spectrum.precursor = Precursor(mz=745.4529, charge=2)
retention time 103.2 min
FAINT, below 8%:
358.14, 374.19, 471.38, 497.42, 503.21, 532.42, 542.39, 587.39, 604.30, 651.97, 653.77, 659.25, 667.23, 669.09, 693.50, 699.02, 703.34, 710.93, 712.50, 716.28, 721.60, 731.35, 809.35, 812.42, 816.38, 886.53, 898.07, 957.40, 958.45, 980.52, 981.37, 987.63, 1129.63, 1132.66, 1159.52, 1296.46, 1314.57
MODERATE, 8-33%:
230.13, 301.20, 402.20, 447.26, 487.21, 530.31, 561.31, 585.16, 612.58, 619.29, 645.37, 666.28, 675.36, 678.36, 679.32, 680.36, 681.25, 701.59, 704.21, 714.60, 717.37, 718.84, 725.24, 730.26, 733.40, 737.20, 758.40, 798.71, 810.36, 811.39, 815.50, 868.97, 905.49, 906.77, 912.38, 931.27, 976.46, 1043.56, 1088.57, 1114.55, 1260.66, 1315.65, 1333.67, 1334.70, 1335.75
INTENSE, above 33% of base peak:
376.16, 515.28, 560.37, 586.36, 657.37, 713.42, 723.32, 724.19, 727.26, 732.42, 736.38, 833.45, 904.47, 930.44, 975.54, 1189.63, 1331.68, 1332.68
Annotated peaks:
376.16 y1 +K(tmt)
447.26 y2 +A
560.37 y3 +L
675.36 y4 +D
732.42 y5 +G
833.45 y6 +T
904.47 y7 +A
975.54 y8 +A
1088.57 y9 +I
1189.63 y10 +T
301.20 b1 +(tmt)-A
402.20 b2 +T
515.28 b3 +I
586.36 b4 +A
657.37 b5 +A
758.40 b6 +T
815.50 b7 +G
930.44 b8 +D
1043.56 b9 +L
1114.55 b10 +A
542.39 y3-H2O
886.53 y7-H2O
958.45 y8-NH3
497.42 b3-H2O
912.38 b8-H2O
374.19 a2
487.21 a3
736.38 parent-H2O^2
561.31 y3 iso1
587.39 b4 iso1
733.40 y5 iso1
905.49 y7 iso1
931.27 b8 iso1
976.46 y8 iso1
Candidate: (tmt)-ATIAATGDLAK(tmt) - confident
Mods: a TMT 6/10/11-plex tag on the N-terminus and a TMT 6/10/11-plex tag on K11; Molecular formula: C60[13C]8H118N14[15N]2O20; Calculated monoisotopic mass: 1488.8917 Da; Error: -0.3 ppm; Bond coverage: 10 of 10; Measured neutral mass: 1488.891 Da; Peptide ends: one end was not made by the enzyme

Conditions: The sample was prepared from Mus musculus. The proteins were cleaved with trypsin. MS/MS on Orbitrap Fusion Lumos, fragmentation by CID. Expect fragment mass errors of up to 0.5 m/z.